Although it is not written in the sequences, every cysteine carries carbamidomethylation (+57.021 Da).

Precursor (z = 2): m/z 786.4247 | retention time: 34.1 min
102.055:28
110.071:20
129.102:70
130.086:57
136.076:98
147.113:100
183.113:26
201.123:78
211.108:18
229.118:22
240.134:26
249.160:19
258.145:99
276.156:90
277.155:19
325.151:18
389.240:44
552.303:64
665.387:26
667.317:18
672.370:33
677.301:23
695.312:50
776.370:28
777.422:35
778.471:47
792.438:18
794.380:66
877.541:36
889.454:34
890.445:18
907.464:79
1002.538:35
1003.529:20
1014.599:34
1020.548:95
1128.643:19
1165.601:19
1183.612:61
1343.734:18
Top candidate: EVNTNHVLIYIEK - confident, 99%
Cleavages seen: 10 of 12 | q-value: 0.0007 | Observed mass: 1570.835 Da | Cleavage: one end was not made by the enzyme | Stretches of unproven order: E1-V2, N3-T4
Annotation:
- 102.055: a1
- 110.071: immonium H
- 129.102: y1-H2O
- 130.086: y1-NH3
- 136.076: immonium Y
- 147.113: y1
- 201.123: a2
- 211.108: b2-H2O
- 229.118: b2
- 249.160: int(IY-CO)
- 258.145: y2-H2O
- 276.156: y2
- 277.155: int(IY)
- 325.151: b3-H2O
- 389.240: y3
- 552.303: y4
- 665.387: y5
- 667.317: a6
- 672.370: y11++
- 677.301: b6-H2O
- 695.312: b6
- 776.370: b7-H2O
- 777.422: precursor-H2O++
- 778.471: y6
- 794.380: b7
- 877.541: y7
- 889.454: b8-H2O
- 890.445: b8-NH3
- 907.464: b8
- 1002.538: b9-H2O
- 1003.529: b9-NH3
- 1014.599: y8
- 1020.548: b9
- 1128.643: y9
- 1165.601: b10-H2O
- 1183.612: b10
- 1343.734: y11

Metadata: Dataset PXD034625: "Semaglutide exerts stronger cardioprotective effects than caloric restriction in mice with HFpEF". Taxon: Mus musculus. Conditions of this sample: material: blood plasma. Peptides were generated by digestion with trypsin. How were the ions fragmented? By HCD.